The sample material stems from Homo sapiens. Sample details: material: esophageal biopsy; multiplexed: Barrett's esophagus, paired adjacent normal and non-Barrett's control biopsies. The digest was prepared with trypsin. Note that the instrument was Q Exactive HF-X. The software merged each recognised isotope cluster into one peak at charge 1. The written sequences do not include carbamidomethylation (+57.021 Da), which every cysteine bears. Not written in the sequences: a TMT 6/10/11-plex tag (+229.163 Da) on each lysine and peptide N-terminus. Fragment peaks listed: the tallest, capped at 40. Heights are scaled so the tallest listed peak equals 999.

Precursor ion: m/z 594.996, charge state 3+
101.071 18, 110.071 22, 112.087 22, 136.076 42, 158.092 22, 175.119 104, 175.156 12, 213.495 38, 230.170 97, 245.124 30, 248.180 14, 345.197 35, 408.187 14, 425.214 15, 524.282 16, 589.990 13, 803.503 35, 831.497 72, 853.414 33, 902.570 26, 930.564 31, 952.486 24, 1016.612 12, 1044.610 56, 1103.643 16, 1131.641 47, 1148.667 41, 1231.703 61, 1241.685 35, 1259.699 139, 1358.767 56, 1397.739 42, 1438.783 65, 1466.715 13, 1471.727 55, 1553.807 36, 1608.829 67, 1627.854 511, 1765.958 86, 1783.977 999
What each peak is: 175.119 is y1 +R, 425.214 is y3 +YS, 524.282 is y4 +V, 853.414 is y7 +NSQ, 952.486 is y8 +V, 1438.783 is y10 +KE, 345.197 is b1 +D, 831.497 is b3 +KE, 930.564 is b4 +V, 1044.610 is b5 +N, 1131.641 is b6 +S, 1259.699 is b7 +Q, 1358.767 is b8 +V, 158.092 is y1-17, 245.124 is y2-17, 408.187 is y3-17, 1241.685 is b7-18, 803.503 is a3, 902.570 is a4, 1016.612 is a5, 1103.643 is a6, 1231.703 is a7, 101.071 is imm Q, 112.087 is imm R-17, 136.076 is imm Y, 230.170 is intact tag
Assignment: DKEVNSQVYSR
Estimated probability: 99%
Modifications: only the fixed ones
Formula: C71[13C]8H129N19[15N]2O25
Theoretical neutral mass: 1781.9678 Da
Bonds covered: 8 of 10
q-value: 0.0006
From protein: Probable phospholipid-transporting ATPase IIA (ATP9A, O75110)
Position in protein: 131-141
Organism: Homo sapiens
Precursor neutral mass: 1781.966 Da